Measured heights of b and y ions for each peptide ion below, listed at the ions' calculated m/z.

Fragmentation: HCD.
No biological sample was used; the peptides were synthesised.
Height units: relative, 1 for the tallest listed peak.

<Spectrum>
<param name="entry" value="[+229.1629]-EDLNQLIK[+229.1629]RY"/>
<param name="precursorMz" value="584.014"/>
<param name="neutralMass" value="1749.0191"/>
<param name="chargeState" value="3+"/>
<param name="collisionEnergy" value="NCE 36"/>
<productMz>182.0812 338.1823 359.2128 404.7657 474.2397 525.3371 582.3585 587.3238 638.9006 695.4402 696.4141 701.3668 706.9293 808.5242 829.4253 921.6083 942.5094 1049.6669 1055.5934</productMz>
<rel_int>0.04 0.05 0.13 0.05 1.00 0.09 0.08 0.44 0.96 0.10 0.35 0.52 0.19 0.12 0.52 0.07 0.27 0.05 0.06</rel_int>
<assignment>"y1" "y2" "b1" "y4²⁺" "b2" "y6²⁺" "y7²⁺" "b3" "y8²⁺" "y3" "y9²⁺" "b4" "b8²⁺" "y4" "b5" "y5" "b6" "y6" "b7"</assignment>
</Spectrum>

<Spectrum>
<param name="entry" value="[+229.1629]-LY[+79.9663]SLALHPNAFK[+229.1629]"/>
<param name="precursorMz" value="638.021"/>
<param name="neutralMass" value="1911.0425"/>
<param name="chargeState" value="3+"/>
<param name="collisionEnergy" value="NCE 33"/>
<productMz>343.2543 376.2757 403.2421 471.7716 523.3442 528.3136 554.2937 563.8322 594.3813 602.8201 659.8416 673.3160 695.3601 708.4242 768.8943 785.4050 786.4000 805.4769 857.4371 942.5359 970.5212 1107.5801</productMz>
<rel_int>0.04 0.26 0.54 0.17 0.18 0.01 0.40 0.03 0.20 0.02 0.06 0.02 0.06 0.19 0.01 0.02 0.11 1.00 0.34 0.10 0.58 0.15</rel_int>
<assignment>"b1" "y1" "y5²⁺" "y6²⁺" "y2" "y7²⁺" "b7²⁺" "y8²⁺" "y3" "b8²⁺" "b9²⁺" "b3" "b10²⁺" "y4" "b11²⁺" "y11²⁺" "b4" "y5" "b5" "y6" "b6" "b7"</assignment>
</Spectrum>

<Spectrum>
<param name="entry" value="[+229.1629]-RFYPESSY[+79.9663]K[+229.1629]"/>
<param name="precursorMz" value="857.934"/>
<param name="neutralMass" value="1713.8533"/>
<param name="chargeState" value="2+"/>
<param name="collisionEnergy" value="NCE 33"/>
<productMz>376.2757 386.2713 533.3397 619.3054 696.4031 706.3374 793.3694 922.4984 1009.5305 1019.4648 1182.5282 1329.5966</productMz>
<rel_int>0.52 0.61 0.32 0.08 1.00 0.16 0.62 0.45 0.06 0.97 0.25 0.31</rel_int>
<assignment>"y1" "b1" "b2" "y2" "b3" "y3" "y4" "b5" "b6" "y6" "y7" "y8"</assignment>
</Spectrum>

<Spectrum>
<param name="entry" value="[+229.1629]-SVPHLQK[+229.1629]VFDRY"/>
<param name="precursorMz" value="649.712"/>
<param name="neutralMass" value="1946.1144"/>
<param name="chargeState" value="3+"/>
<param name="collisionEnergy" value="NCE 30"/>
<productMz>317.2022 325.6948 338.1823 416.2707 592.8349 624.8951 649.3770 650.3823 717.9064 766.4328 805.4769 815.9670</productMz>
<rel_int>0.02 0.02 0.08 0.05 0.01 0.01 0.72 1.00 0.01 0.06 0.06 0.01</rel_int>
<assignment>"b1" "b4²⁺" "y2" "b2" "y7²⁺" "b7²⁺" "y8²⁺" "b4" "y9²⁺" "y10²⁺" "b10²⁺" "y11²⁺"</assignment>
</Spectrum>

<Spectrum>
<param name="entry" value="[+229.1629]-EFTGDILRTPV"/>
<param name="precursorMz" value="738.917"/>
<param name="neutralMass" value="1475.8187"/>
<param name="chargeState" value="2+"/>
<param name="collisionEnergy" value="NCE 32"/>
<productMz>215.1390 359.2128 506.2812 581.3269 631.8508 698.4559 779.3773 892.4614 1118.6205</productMz>
<rel_int>0.38 0.38 0.12 0.75 0.50 0.88 1.00 0.12 0.12</rel_int>
<assignment>"y2" "b1" "b2" "b8²⁺" "b9²⁺" "y6" "b5" "b6" "y10"</assignment>
</Spectrum>

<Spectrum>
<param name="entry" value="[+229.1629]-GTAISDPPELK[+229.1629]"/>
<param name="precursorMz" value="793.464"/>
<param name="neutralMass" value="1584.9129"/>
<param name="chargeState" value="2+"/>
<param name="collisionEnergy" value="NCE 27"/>
<productMz>287.1917 376.2757 388.2393 406.7576 459.2765 489.3598 572.3605 618.4024 659.3926 715.4551 774.4195 812.5079 927.5349 1014.5669 1097.5676</productMz>
<rel_int>0.03 0.11 0.05 0.01 0.09 0.09 0.11 0.02 0.05 0.05 1.00 0.91 0.01 0.02 0.01</rel_int>
<assignment>"b1" "y1" "b2" "y5²⁺" "b3" "y2" "b4" "y3" "b5" "y4" "b6" "y5" "y6" "y7" "b9"</assignment>
</Spectrum>

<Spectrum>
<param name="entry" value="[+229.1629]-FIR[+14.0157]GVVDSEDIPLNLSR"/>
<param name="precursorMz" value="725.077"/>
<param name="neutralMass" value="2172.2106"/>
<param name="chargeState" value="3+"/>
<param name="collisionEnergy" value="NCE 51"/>
<productMz>175.1190 262.1510 330.7234 359.2341 375.2350 377.2386 408.7683 458.3025 489.2780 490.3227 515.8160 559.3320 602.3621 623.8533 660.4395 681.3668 699.4148 717.4609 812.4988 816.5293 927.5258 1030.6246 1143.6005 1361.7262</productMz>
<rel_int>0.65 0.16 0.11 0.08 0.12 1.00 0.07 0.06 0.17 0.42 0.58 0.09 0.15 0.10 0.03 0.50 0.36 0.02 0.17 0.02 0.02 0.11 0.03 0.09</rel_int>
<assignment>"y1" "y2" "b3²⁺" "b4²⁺" "y3" "b1" "b5²⁺" "b6²⁺" "y4" "b2" "b7²⁺" "b8²⁺" "y5" "b9²⁺" "b3" "b10²⁺" "y6" "b4" "y7" "b5" "y8" "b7" "y10" "b10"</assignment>
</Spectrum>

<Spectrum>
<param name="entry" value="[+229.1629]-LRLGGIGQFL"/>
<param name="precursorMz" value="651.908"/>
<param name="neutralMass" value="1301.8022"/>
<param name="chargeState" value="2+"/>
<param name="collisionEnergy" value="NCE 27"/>
<productMz>132.1019 279.1703 343.2543 407.2289 420.2869 448.7976 499.3554 512.8269 586.3611 691.3774 839.5665 896.5879 960.5625 1024.6465</productMz>
<rel_int>0.03 0.37 0.05 0.02 0.05 0.05 0.06 0.58 1.00 0.03 0.06 0.05 0.03 0.15</rel_int>
<assignment>"y1" "y2" "b1" "y3" "b6²⁺" "b7²⁺" "b2" "b8²⁺" "b9²⁺" "y7" "b6" "b7" "y9" "b8"</assignment>
</Spectrum>

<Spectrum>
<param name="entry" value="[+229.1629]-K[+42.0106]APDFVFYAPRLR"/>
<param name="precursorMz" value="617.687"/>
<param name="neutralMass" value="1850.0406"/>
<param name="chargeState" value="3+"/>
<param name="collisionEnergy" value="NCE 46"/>
<productMz>175.1190 200.6415 236.1601 271.1821 284.6864 288.2030 306.7007 342.1999 388.2323 400.2757 461.7665 471.3128 541.3569 584.8349 612.3940 683.3926 775.4573 830.4610 922.5258 929.5294</productMz>
<rel_int>0.26 0.05 0.03 0.10 0.02 0.07 0.05 0.05 0.03 0.71 0.04 0.85 0.11 0.06 0.07 1.00 0.10 0.31 0.11 0.08</rel_int>
<assignment>"y1" "b1²⁺" "b2²⁺" "y4²⁺" "b3²⁺" "y2" "y5²⁺" "b4²⁺" "y6²⁺" "b1" "y7²⁺" "b2" "y4" "y9²⁺" "y5" "b4" "y6" "b5" "y7" "b6"</assignment>
</Spectrum>